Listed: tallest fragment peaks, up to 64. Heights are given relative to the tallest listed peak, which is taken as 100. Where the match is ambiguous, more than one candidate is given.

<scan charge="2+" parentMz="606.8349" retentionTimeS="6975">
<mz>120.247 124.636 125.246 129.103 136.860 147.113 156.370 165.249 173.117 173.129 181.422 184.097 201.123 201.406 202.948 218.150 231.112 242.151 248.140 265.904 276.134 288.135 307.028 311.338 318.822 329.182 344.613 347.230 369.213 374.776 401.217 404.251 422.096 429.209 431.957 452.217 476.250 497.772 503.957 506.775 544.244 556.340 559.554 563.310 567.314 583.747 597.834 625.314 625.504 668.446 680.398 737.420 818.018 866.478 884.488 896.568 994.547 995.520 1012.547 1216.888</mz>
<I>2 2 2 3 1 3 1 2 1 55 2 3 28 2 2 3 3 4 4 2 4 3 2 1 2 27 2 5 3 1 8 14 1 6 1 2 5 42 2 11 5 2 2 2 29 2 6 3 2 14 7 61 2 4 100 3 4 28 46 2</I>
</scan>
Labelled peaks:
147.113  y1+
347.230  y3+
404.251  y4+
567.314  y5+
680.398  y6+
737.420  y7+
369.213  y7++
884.488  y8+
1012.547  y9+
506.775  y9++
201.123  b2+
329.182  b3+
476.250  b4+
129.103  y1-H2O+
866.478  y8-H2O+
995.520  y9-NH3+
497.772  y9-H2O++
173.129  a2+
597.834  prec-H2O++
242.151  int. LQ
248.140  int. QF-CO
276.134  int. QF
What it could be:
1. SLQFGIYGSLK [0.99]
Mods: none; Intensity explained: 83%; Bonds covered: 8 of 10; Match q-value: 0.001; Protein match: Mitochondrial phosphate carrier protein (MIR1, P23641); Location: 285-295; Species: Saccharomyces cerevisiae; Observed mass: 1211.655 Da; Termini: one end was not made by the enzyme; Order not shown by the fragments: S1-L2, S9-L10

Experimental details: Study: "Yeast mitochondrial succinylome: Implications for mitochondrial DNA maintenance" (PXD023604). Taxonomy: Saccharomyces cerevisiae. The study maps lysine succinylation of proteins in purified mitochondria of Saccharomyces cerevisiae. Mitoplasts from wild type and an LSC1 deletion strain (succinyl-CoA ligase subunit) were analysed in biological triplicates, with anti-succinyllysine enrichment and a protein background aliquot. Mitoplast proteins acetone-precipitated, reduced, alkylated, trypsin-digested, oxidised with H2O2, C18 SPE; 5% kept for protein background, 95% enriched with anti-succinyllysine antibody resin; LC-MS/MS on LTQ Orbitrap Elite. Recorded for this sample: material: mitochondria (mitoplasts); genotype: wild type; extract: anti-succinyllysine enrichment. The digest was prepared with trypsin. Instrument: LTQ Orbitrap Elite, HCD.